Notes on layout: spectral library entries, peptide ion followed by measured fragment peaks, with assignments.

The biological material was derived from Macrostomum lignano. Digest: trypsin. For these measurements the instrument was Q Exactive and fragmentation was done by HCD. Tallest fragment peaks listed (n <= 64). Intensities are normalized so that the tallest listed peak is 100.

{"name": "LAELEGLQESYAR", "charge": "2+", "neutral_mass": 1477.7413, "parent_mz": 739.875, "msms": {"101.0715": [4, "Q immonium"], "102.0555": [16, "E immonium"], "120.0811": 8, "129.1025": 8, "136.0758": [8, "Y immonium"], "157.1337": [48, "a2"], "173.0925": [4, "AE-CO internal"], "175.1191": [24, "y1"], "178.0532": 4, "185.1285": [91, "b2"], "186.0873": 3, "187.0715": [7, "EG internal"], "197.1286": 13, "201.0873": [22, "AE internal"], "210.7211": 4, "210.7356": 6, "215.1393": [22, "EL-CO internal"], "225.1236": [12, "EL-H2O internal"], "233.1646": 4, "240.0977": [3, "QE-H2O internal"], "242.1500": [3, "LQ internal"], "243.1341": [24, "EL internal"], "246.1563": [9, "y2"], "258.1088": [5, "QE internal"], "269.1500": 4, "286.1761": [6, "a3"], "296.1607": [4, "b3-H2O"], "297.1204": 3, "299.1720": [3, "GLQ internal"], "300.1553": [8, "LEG internal"], "314.1709": [71, "b3"], "354.1638": [5, "ELE-H2O internal"], "372.1756": [4, "ELE internal"], "382.2336": 4, "398.1926": 4, "399.2609": [6, "a4"], "409.2194": [7, "y3"], "411.1870": 6, "427.2551": [7, "b4"], "440.2797": 6, "443.2136": [8, "AELE internal"], "485.1822": 5, "496.2511": [26, "y4"], "582.3362": 12, "588.3477": 4, "613.3195": [3, "b6"], "625.2947": [25, "y5"], "701.4298": 4, "730.8991": 4, "735.3428": [3, "y6-H2O"], "736.3270": [7, "y6-NH3"], "753.3539": [43, "y6"], "866.4372": [18, "y7"], "905.5583": 9, "906.4368": [4, "y8-NH3"], "906.5601": 13, "923.4594": [100, "y8"], "1034.4908": [10, "y9-H2O"], "1034.6189": 6, "1052.5020": [68, "y9"], "1165.5844": [32, "y10"], "1276.6064": [3, "y11-H2O"], "1294.6295": [16, "y11"], "1365.6680": [5, "y12"]}}
Match probability: 0.90

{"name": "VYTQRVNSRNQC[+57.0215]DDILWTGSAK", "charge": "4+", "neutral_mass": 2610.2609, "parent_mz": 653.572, "msms": {"115.0213": 6, "120.0810": 8, "127.0867": 5, "129.1023": [21, "y1-H2O"], "130.0651": 19, "130.0864": [12, "y1-NH3"], "132.0808": 6, "133.0859": 4, "136.0757": [64, "Y immonium"], "141.1024": 4, "142.0323": 6, "143.0163": 4, "144.0478": 5, "146.0633": 74, "147.1126": [15, "y1"], "159.0917": [52, "W immonium"], "160.0426": 27, "176.0199": 33, "178.0532": 100, "187.0865": 4, "187.1441": 15, "194.0306": 9, "197.1282": 4, "210.0254": 33, "212.0409": 10, "215.1394": 6, "218.1496": [15, "y2"], "220.0464": 4, "230.0668": 4, "231.0256": 14, "235.1440": [47, "a2"], "248.0773": 9, "249.0356": 7, "250.0198": 4, "260.0409": 37, "261.0249": 4, "262.0563": 17, "263.1386": [8, "b2"], "298.1761": 9, "305.1811": [8, "y3"], "316.6557": [8, "y6-NH3(2+)"], "333.1764": 6, "351.0499": 15, "353.0660": 8, "362.2031": [22, "y4"], "463.2509": [40, "y5"], "631.3171": [4, "b5-NH3"], "649.3306": [44, "y6"], "737.8246": 10, "762.4146": [22, "y7"], "783.7181": [14, "y20(3+)"], "811.3782": [4, "b13(2+)"], "819.8638": 4, "838.0714": [7, "y21(3+)"], "838.4073": [12, "y21(3+) 13C"], "859.8846": [5, "b14-H2O(2+)"], "860.3837": [8, "b14-NH3(2+)"], "868.8923": [81, "b14(2+)"], "878.4095": 11, "925.4348": [14, "b15(2+)"], "967.9766": 5, "981.9735": [6, "b16(2+)"], "991.4962": 4, "1092.5387": 5}}
Match probability: 0.99

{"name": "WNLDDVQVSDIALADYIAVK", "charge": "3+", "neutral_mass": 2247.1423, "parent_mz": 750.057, "msms": {"101.0716": [39, "Q immonium"], "120.0813": 76, "129.0662": 18, "129.1026": [20, "y1-H2O"], "130.0864": [39, "y1-NH3"], "136.0761": [51, "Y immonium"], "143.1181": 14, "147.0766": 21, "147.1129": [56, "y1"], "157.1338": [38, "IA-CO internal"], "159.0920": [56, "W immonium"], "166.0866": 14, "169.0977": [17, "VS-H2O internal"], "170.0606": 8, "183.1133": 16, "185.1288": [34, "IA internal"], "187.1084": [8, "VS internal"], "200.1400": [18, "NL-CO internal"], "201.1238": [33, "LD-CO internal"], "203.0667": [17, "SD internal"], "211.1448": 16, "214.0980": 16, "228.1347": [40, "NL internal"], "229.1186": [20, "LD internal"], "246.1817": [37, "y2"], "279.0981": [17, "DY internal"], "284.1037": [35, "b2-NH3"], "284.1246": 24, "300.1557": [22, "DIA internal"], "301.1302": [44, "b2"], "316.1506": [14, "SDI internal"], "317.2184": [87, "y3"], "343.1615": [13, "NLD internal"], "348.1923": [19, "YIA internal"], "350.1350": [34, "ADY internal"], "371.1935": [26, "ALAD internal"], "387.1884": [14, "SDIA internal"], "392.1823": [25, "DYI internal"], "412.1828": 16, "414.2145": [15, "b3"], "430.1925": [24, "QVSD internal"], "430.3014": [25, "y4"], "435.2248": 14, "458.1891": [22, "NLDD internal"], "463.2189": [56, "LADY internal"], "529.2408": [8, "b4"], "534.2562": 46, "557.2566": 19, "593.3678": [30, "y5"], "626.2571": [14, "b5-H2O"], "627.2440": [19, "b5-NH3"], "644.2682": [37, "b5"], "647.3402": 19, "708.3955": [46, "y6"], "726.3119": [30, "b6-NH3"], "743.3386": [52, "b6"], "779.4313": [100, "y7"], "854.3685": [22, "b7-NH3"], "871.3977": [58, "b7"], "892.5167": [75, "y8"], "963.5549": [79, "y9"], "970.4615": [15, "b8"], "1172.5226": [40, "b10"], "1278.7004": [14, "y12"]}}
Match probability: 0.99

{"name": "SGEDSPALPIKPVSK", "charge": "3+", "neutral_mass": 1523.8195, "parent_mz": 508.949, "msms": {"102.0556": [53, "E immonium"], "110.0718": 10, "117.0662": [33, "a2"], "120.0810": 13, "129.0663": 9, "129.1026": [63, "y1-H2O"], "130.0866": [10, "y1-NH3"], "136.0757": 38, "141.0658": 12, "141.1022": 11, "143.1183": 7, "145.0609": [63, "b2"], "147.1126": [11, "y1"], "157.1341": 8, "159.0766": 69, "169.0972": 72, "175.1190": 15, "178.0539": 9, "183.1494": 12, "187.0717": 67, "201.1239": 8, "203.0667": 11, "228.1345": 29, "234.1450": [39, "y2"], "256.1292": [33, "SPA internal"], "274.1025": [9, "b3"], "282.1081": 10, "282.1815": [25, "PAL internal"], "300.1546": 11, "339.2384": [9, "PIK internal"], "371.1564": [32, "DSPA internal"], "384.7534": [10, "y7(2+)"], "412.2550": [10, "y4-H2O"], "415.1812": 7, "430.2666": [100, "y4"], "431.2379": 11, "518.9518": 8, "530.3052": 13, "531.3088": 15, "558.3597": [30, "y5"], "601.3421": 10, "602.3422": 28, "716.3661": 31, "717.3738": 55, "750.0505": 25, "768.4972": [73, "y7"]}}
Match probability: 0.99

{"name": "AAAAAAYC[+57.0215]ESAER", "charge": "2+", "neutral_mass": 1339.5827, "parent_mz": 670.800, "msms": {"101.0716": 5, "102.0556": [2, "E immonium"], "110.0719": 11, "112.0875": [2, "R-NH3 immonium"], "115.0871": [32, "a2"], "120.0813": 2, "129.1024": 11, "130.0866": 2, "133.0433": [2, "C(cam) immonium"], "136.0759": [17, "Y immonium"], "141.1024": 4, "143.0817": [62, "b2"], "147.1132": 2, "158.0929": [2, "y1-NH3"], "169.0974": 36, "175.1192": [29, "y1"], "178.0533": 10, "185.0925": 2, "202.0823": 2, "207.1137": 2, "210.6334": 5, "210.6544": 24, "210.6655": 10, "210.6816": 2, "214.1190": [100, "b3"], "226.0834": 2, "226.1189": 2, "226.1561": 2, "240.1346": 23, "242.1139": 4, "243.1089": 2, "244.1660": 10, "257.1610": [24, "a4"], "270.1084": 2, "285.1559": [49, "b4"], "290.0805": [2, "C[+57.0215]E internal"], "304.1613": [2, "y2"], "306.1450": [2, "AAY internal"], "311.1713": 20, "313.1507": 4, "324.1013": [2, "YC[+57.0215] internal"], "328.1975": [13, "a5"], "356.1933": [27, "b5"], "375.1993": [5, "y3"], "377.1830": [2, "AAAY internal"], "382.2086": 6, "399.2361": [2, "a6"], "403.1982": 2, "427.2303": [7, "b6"], "448.2195": 2, "462.2311": [17, "y4"], "519.2566": 2, "591.2741": [7, "y5"], "612.8022": 2, "751.3048": [37, "y6"], "860.4236": 2, "896.3612": [2, "y7-H2O"], "914.3687": [61, "y7"], "914.4724": 2, "985.4059": [59, "y8"], "998.4876": 2, "1056.4427": [49, "y9"], "1127.4781": [18, "y10"], "1198.5149": [7, "y11"]}}
Match probability: 0.99